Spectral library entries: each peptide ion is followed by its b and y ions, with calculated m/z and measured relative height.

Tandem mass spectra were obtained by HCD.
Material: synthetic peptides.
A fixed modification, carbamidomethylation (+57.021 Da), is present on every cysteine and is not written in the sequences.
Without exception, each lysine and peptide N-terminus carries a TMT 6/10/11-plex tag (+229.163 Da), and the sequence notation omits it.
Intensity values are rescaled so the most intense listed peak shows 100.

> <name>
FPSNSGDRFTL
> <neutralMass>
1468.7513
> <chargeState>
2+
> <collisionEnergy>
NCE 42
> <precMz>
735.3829
M/Z  int  Ion
132.102  4  y1
233.150  11  y2
377.239  100  b1
380.218  2  y3
474.291  4  b2
536.319  53  y4
545.778  12  b8++
561.323  12  b3
651.346  2  y5
669.836  2  b10++
675.366  15  b4
708.367  5  y6
762.398  6  b5
795.400  7  y7
819.420  4  b6
909.442  6  y8
934.447  23  b7
996.474  10  y9
1093.527  59  y10

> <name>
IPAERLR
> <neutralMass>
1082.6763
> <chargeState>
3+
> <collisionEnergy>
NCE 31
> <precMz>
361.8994
M/Z  int  Ion
175.119  46  y1
222.656  21  y3++
287.177  2  y4++
288.203  18  y2
322.696  2  y5++
343.254  95  b1
371.222  100  y6++
398.748  21  b5++
440.307  2  b2
444.304  3  y3
455.290  3  b6++
511.344  21  b3
573.347  2  y4
640.387  6  b4
644.384  4  y5
741.437  18  y6

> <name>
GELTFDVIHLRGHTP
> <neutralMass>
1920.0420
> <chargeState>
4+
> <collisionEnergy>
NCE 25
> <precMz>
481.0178
M/Z  int  Ion
116.071  16  y1
217.118  7  y2
382.212  7  y10+++
409.225  14  y7++
416.234  48  b2
431.235  30  y11+++
464.918  9  y12+++
465.767  28  y8++
515.301  50  y9++
529.318  99  b3
567.300  7  y5
572.815  100  y10++
630.366  70  b4
646.349  99  y11++
696.873  19  y12++
777.434  5  b5
892.461  10  b6

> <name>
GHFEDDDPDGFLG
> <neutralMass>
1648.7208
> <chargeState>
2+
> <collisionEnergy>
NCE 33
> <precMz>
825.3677
M/Z  int  Ion
189.123  7  y2
424.251  19  b2
465.711  21  b6++
523.225  100  b7++
571.319  10  b3
571.751  11  b8++
605.293  2  y6
629.265  38  b9++
657.775  49  b10++
700.362  10  b4
815.389  12  b5
930.415  22  b6
1045.442  95  b7
1257.522  8  b9
1314.544  18  b10
1461.612  4  b11

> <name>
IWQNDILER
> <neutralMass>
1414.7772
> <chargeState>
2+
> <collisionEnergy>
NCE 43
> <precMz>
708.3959
M/Z  int  Ion
175.119  100  y1
304.162  11  y2
343.254  65  b1
417.246  12  y3
444.233  2  y7++
529.334  22  b2
530.330  61  y4
645.357  4  y5
657.392  13  b3
759.400  4  y6
771.435  4  b4
886.462  41  b5
887.458  27  y7
999.546  4  b6
1073.537  9  y8
1112.630  1  b7
1241.673  2  b8

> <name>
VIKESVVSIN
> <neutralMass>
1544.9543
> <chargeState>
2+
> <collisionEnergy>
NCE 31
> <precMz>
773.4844
M/Z  int  Ion
133.061  6  y1
246.145  4  y2
329.239  8  b1
333.177  2  y3
442.323  4  b2
508.331  17  b5++
557.865  40  b6++
607.400  67  b7++
650.916  100  b8++
707.458  34  b9++
799.581  2  b3
928.623  3  b4
1015.655  4  b5
1104.646  4  y8
1114.724  8  b6
1213.792  8  b7
1217.730  5  y9
1300.824  6  b8

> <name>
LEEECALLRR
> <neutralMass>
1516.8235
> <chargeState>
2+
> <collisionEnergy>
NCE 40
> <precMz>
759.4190
M/Z  int  Ion
175.119  100  y1
331.220  3  y2
343.254  20  b1
444.304  8  y3
472.297  20  b2
601.339  14  b3
672.363  6  b9++
730.382  16  b4
788.456  2  y6
890.413  26  b5
917.499  2  y7
961.450  24  b6
1046.541  4  y8
1074.534  17  b7
1187.618  6  b8

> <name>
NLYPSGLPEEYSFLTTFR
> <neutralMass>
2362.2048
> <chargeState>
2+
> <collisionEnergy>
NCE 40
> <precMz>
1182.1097
M/Z  int  Ion
175.119  13  y1
322.187  5  y2
344.213  100  b1
423.235  4  y3
457.297  77  b2
524.283  4  y4
620.361  45  b3
637.367  3  y5
784.435  3  y6
804.445  5  b5
861.467  12  b6
871.467  3  y7
974.551  16  b7
1034.531  13  y8
1163.573  9  y9
1200.646  3  b9
1292.616  2  y10
1329.689  2  b10
1389.668  23  y11
1502.753  3  y12
1559.774  5  y13
1646.806  5  y14
1726.853  4  b13
1743.859  28  y15
1906.922  4  y16

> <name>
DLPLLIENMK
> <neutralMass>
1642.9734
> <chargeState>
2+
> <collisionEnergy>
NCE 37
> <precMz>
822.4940
M/Z  int  Ion
345.197  100  b1
376.276  23  y1
458.281  54  b2
507.316  15  y2
555.334  15  b3
593.857  1  y8++
621.359  25  y3
650.399  1  y9++
668.418  33  b4
750.402  30  y4
781.502  33  b5
863.486  23  y5
894.586  13  b6
976.570  15  y6
1023.629  8  b7
1089.654  6  y7
1137.672  6  b8
1186.707  33  y8
1268.712  2  b9
1299.791  6  y9

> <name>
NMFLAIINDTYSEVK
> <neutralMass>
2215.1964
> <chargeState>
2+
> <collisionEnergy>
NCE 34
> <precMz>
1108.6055
M/Z  int  Ion
344.213  34  b1
376.276  68  y1
475.254  48  b2
475.344  38  y2
604.387  13  y3
622.322  74  b3
691.419  28  y4
735.406  70  b4
806.443  100  b5
854.482  12  y5
919.527  70  b6
955.530  36  y6
1032.611  28  b7
1070.557  12  y7
1146.654  8  b8
1184.600  33  y8
1261.681  14  b9
1297.684  32  y9
1362.729  3  b10
1410.768  14  y10
1481.805  14  y11
1594.889  7  y12
1741.957  4  y13